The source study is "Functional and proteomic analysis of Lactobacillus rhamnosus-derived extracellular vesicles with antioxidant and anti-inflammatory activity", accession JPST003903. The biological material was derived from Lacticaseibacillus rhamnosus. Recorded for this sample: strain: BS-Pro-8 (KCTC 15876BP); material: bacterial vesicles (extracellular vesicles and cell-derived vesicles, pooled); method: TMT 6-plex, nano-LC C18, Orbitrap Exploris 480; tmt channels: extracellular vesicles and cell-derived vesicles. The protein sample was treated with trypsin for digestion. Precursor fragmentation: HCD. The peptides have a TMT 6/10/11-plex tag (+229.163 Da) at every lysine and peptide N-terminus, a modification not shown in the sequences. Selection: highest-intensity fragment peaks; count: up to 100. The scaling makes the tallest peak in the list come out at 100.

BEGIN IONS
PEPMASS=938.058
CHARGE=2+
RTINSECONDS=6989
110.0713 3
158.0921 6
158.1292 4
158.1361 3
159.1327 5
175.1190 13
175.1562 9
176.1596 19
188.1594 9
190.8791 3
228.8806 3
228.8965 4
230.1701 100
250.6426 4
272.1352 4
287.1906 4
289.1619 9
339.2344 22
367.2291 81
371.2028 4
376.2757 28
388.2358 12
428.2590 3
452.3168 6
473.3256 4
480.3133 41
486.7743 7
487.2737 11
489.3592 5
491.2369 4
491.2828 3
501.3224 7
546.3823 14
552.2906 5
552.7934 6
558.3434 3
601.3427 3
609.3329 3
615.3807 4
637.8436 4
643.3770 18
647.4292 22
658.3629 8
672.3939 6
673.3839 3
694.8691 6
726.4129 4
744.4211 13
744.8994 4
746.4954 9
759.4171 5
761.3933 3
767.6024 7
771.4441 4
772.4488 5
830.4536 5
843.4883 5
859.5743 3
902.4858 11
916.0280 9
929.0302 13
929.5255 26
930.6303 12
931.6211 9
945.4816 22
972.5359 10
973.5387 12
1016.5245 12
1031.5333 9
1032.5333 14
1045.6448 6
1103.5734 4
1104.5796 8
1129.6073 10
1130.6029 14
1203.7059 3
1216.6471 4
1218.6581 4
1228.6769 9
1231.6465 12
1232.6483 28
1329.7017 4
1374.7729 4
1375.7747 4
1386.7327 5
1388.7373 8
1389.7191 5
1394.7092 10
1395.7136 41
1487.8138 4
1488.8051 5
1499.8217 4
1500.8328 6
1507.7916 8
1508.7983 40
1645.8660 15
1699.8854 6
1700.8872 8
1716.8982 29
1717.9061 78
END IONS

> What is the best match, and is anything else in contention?
GTLGNSADALVTGIK, probability 99%

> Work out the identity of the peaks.
376.2757 (y1 +K) | 489.3592 (y2 +I) | 546.3823 (y3 +G) | 647.4292 (y4 +T) | 746.4954 (y5 +V) | 859.5743 (y6 +L) | 930.6303 (y7 +A) | 1045.6448 (y8 +D) | 1203.7059 (y10 +SA) | 1374.7729 (y12 +GN) | 744.4211 (y13 2+ +L) | 287.1906 (b1 +G) | 388.2358 (b2 +T) | 501.3224 (b3 +L) | 558.3434 (b4 +G) | 672.3939 (b5 +N) | 759.4171 (b6 +S) | 830.4536 (b7 +A) | 945.4816 (b8 +D) | 1016.5245 (b9 +A) | 1129.6073 (b10 +L) | 1228.6769 (b11 +V) | 1329.7017 (b12 +T) | 1386.7327 (b13 +G) | 1499.8217 (b14 +I) | 473.3256 (a3) | 929.0302 (p-H2O 2+) | 929.5255 (p-NH3 2+) | 230.1701 (intact tag) | 1375.7747 (y12 iso1) | 1500.8328 (b14 iso1)
Probable second peptide in the scan: HLYTVEMLGNVVGGR/2 at m/z 937.51, with 175.1190 (y1) | 289.1619 (y3) | 480.3133 (b2) | 601.3427 (y6) | 643.3770 (b3) | 658.3629 (y7) | 771.4441 (y8) | 843.4883 (b5) | 902.4858 (y9) | 972.5359 (b6) | 1031.5333 (y10) | 1103.5734 (b7) | 1130.6029 (y11) | 1231.6465 (y12) | 1394.7092 (y13) | 1507.7916 (y14)